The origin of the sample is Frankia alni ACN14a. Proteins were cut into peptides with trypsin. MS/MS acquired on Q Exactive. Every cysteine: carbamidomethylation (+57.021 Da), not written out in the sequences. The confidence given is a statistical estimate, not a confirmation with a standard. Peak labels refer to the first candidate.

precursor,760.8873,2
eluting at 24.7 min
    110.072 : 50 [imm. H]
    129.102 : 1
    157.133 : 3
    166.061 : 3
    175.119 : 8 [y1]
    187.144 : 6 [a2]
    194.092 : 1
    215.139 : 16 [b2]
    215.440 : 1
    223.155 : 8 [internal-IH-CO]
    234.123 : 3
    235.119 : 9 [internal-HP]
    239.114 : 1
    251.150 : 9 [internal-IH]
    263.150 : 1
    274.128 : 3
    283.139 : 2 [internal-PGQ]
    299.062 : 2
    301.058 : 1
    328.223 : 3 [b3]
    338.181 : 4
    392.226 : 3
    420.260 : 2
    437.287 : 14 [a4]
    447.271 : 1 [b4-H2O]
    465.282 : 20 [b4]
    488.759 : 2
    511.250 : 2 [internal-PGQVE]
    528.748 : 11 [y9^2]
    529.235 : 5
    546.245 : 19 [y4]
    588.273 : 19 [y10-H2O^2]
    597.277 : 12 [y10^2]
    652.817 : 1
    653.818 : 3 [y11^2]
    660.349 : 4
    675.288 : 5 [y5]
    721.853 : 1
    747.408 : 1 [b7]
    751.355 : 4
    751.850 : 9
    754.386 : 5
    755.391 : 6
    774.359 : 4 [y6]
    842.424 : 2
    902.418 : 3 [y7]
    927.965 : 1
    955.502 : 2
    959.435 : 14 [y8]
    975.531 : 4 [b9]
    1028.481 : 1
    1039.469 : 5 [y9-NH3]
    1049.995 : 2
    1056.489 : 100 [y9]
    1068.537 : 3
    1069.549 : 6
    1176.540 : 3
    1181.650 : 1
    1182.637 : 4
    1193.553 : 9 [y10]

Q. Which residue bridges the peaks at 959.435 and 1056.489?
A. The gap amounts to 97.054; the matching residue is proline (P) at residue mass 97.053.

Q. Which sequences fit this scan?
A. TLIHPGQVEPCNR (0.99)

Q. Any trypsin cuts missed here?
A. There are none.

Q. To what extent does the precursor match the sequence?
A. The m/z should be 760.8855 in theory, so the error is +2.3 ppm.

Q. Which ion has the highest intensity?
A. The ion y9 gives the peak at m/z 1056.489; it corresponds to the last 9 residues (PGQVEPCNR), charge 1+.

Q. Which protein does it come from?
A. Citrate lyase beta subunit (citE, Q0REF5), residues 206 to 218.